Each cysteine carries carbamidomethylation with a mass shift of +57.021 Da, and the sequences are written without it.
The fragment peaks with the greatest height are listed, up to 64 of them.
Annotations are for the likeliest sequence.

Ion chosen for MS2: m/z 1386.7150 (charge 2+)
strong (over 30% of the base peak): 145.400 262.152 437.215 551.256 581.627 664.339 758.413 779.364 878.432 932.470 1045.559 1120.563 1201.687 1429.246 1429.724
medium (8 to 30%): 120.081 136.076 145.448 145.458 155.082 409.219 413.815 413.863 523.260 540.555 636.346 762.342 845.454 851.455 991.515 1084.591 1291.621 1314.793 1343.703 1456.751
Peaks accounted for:
  551.256 b5
  779.364 b7
  878.432 b8
  437.215 b4
  664.339 b6
  1120.563 b10
  991.515 b9
  409.219 a4
  1291.621 b12
  762.342 b7-NH3
  636.346 a6
  523.260 a5
  120.081 Imm-F
Suggested sequence: LGEHNIDVLEGNEQFINAAKIITHP
How sure: very likely, 90%
Calculated mass: 2771.4242 Da; Error: -3.2 ppm; Cleavages seen: 8 of 24; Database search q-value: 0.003; Protein match: Trypsin (P00761); Location: 58-82

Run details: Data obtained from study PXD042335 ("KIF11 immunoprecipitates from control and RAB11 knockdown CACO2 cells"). organism=Homo sapiens. The sample: strain: Caco2; material: cell lysate immunoprecipitate; genotype: control; treatment: anti-KIF11 immunoprecipitation. Proteins were proteolysed with trypsin. Peptides were fragmented with HCD and the spectra were recorded on Q Exactive HF.